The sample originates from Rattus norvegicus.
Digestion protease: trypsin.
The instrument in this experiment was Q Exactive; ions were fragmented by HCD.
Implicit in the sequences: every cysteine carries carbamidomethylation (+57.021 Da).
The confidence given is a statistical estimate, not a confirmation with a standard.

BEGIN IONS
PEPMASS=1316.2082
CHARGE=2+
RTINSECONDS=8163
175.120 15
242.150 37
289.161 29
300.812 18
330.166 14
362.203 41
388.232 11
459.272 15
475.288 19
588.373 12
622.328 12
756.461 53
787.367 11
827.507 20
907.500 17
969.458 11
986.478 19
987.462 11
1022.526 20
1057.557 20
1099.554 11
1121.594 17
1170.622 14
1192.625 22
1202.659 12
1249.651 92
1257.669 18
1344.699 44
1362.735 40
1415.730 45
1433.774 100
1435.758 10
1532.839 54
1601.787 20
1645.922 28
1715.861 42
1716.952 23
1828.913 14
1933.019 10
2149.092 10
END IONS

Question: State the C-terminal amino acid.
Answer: R, arginine.

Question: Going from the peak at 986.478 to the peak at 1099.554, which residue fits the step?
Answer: Gap 113.076: leucine or isoleucine (L/I), residue mass 113.084.

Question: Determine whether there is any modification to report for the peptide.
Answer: Negative.

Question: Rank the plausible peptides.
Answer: LQLQTDSEALVALGAVDTALYAVGGR (prob. 0.99)

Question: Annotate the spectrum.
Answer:
mz,ion
175.120,y1
242.150,b2
289.161,y3
388.232,y4
459.272,y5
622.328,y6
907.500,y9
969.458,b9-NH3
986.478,b9
1022.526,y10
1099.554,b10
1121.594,y11
1192.625,y12
1249.651,y13
1362.735,y14
1433.774,y15
1532.839,y16
1645.922,y17
1716.952,y18
1933.019,y20
2149.092,y22

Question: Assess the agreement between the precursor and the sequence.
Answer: The theoretical m/z is 1316.2030, which gives an error of +3.9 ppm.

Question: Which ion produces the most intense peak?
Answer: Ion: y15. m/z: 1433.774. Corresponds to the last 15 residues (ALGAVDTALYAVGGR), charge 1+.

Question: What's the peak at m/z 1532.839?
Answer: m/z 1532.839: y16, the last 16 residues (VALGAVDTALYAVGGR), charge 1+.